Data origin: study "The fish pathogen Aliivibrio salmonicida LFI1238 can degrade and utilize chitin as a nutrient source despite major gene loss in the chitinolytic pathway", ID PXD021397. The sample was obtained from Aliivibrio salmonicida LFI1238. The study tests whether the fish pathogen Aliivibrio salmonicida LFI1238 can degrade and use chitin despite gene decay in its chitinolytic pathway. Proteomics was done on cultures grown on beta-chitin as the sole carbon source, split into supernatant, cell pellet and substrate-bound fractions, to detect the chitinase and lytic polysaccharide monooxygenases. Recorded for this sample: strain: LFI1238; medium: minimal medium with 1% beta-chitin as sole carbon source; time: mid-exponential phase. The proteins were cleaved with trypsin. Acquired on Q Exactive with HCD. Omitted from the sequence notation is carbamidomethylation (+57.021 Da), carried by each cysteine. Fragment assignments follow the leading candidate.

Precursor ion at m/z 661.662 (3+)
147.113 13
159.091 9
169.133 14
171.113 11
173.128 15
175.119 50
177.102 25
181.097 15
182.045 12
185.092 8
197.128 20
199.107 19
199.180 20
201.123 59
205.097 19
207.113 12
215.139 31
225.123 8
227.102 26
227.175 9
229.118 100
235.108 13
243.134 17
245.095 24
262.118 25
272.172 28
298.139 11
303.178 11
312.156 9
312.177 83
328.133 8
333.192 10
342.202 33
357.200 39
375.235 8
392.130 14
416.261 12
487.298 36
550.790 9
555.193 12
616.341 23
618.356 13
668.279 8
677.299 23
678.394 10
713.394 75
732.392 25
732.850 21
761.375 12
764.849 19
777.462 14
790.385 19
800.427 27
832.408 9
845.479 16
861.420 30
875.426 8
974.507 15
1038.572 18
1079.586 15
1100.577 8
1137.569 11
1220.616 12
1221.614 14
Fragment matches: y1 (175.12), a2 (201.12), b2 (229.12), y2 (312.18), b3 (342.20), PM[Oxidation]M[Oxidation] internal (392.13), PM[Oxidation]M[Oxidation]Y internal (555.19), PM[Oxidation]M[Oxidation]YL internal (668.28), y5 (677.30), y12-CH4SO^2 (732.85), y12^2 (764.85), y6 (790.39), y7 (861.42), y8 (974.51), y9 (1137.57)
Proposed peptide: VEILPM[Oxidation]M[Oxidation]YLALSYDHR
Chance of being right: 0.99
Mods: oxidation on M6 and oxidation on M7
Calculated monoisotopic mass: 1981.9642 Da
From protein: Dihydrolipoyllysine-residue succinyltransferase component of 2-oxoglutarate dehydrogenase complex (sucB, B6EHV5)
Residues: 360-375
Precursor neutral mass: 1981.964 Da
Residues whose order the peaks leave open: V1-E2, P5-M7, S12-D14
Likely co-fragmented peptide: IGAVHTVVFGGFSPEALAGR, charge 3, m/z 662.36; its peaks: b2 (171.11), y3 (303.18), y4 (416.26), y5 (487.30), y6 (616.34), b7 (678.39), y7 (713.39), b8 (777.46), y8 (800.43), b11 (1038.57)